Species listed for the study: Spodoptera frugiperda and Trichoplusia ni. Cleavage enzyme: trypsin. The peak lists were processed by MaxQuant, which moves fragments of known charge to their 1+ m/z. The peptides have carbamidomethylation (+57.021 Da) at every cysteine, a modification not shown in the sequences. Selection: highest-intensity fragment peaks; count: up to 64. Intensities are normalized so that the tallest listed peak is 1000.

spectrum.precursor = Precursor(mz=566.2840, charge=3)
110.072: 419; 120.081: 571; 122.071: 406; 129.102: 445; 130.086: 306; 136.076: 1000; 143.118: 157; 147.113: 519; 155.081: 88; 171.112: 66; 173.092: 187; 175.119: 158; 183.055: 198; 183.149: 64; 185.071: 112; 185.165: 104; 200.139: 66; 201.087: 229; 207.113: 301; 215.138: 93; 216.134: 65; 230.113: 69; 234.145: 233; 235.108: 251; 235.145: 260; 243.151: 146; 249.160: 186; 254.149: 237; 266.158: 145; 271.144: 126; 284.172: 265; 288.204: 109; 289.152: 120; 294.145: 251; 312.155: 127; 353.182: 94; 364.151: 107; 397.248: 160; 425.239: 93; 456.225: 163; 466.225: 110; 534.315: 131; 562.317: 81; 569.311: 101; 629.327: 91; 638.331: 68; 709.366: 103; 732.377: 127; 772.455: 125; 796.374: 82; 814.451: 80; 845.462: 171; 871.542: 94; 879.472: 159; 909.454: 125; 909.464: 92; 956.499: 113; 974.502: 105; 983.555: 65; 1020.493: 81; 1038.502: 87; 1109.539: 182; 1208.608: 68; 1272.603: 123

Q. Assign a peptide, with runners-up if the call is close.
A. (pyro)-QTVLYAELM(ox)DHIHK, 99%

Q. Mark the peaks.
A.
110.072: imm(H)
129.102: y(1)-18
130.086: y(1)-17
136.076: imm(Y)
147.113: y(1)
266.158: y(2)-18
284.172: y(2)
294.145: b(3)-18
312.155: b(3)
364.151: YAE internal
425.239: b(4)
534.315: y(4)
732.377: y(6)-64
796.374: y(6)
845.462: y(7)-64
909.464: y(7)
974.502: y(8)-64
1020.493: y(8)-18
1038.502: y(8)
1109.539: y(9)
1208.608: y(10)-64
1272.603: y(10)

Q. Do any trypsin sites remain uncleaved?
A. None present.

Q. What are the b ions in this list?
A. b3 and b4.

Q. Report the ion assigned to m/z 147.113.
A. m/z 147.113, ion y(1), the last residue (K), charge 1+.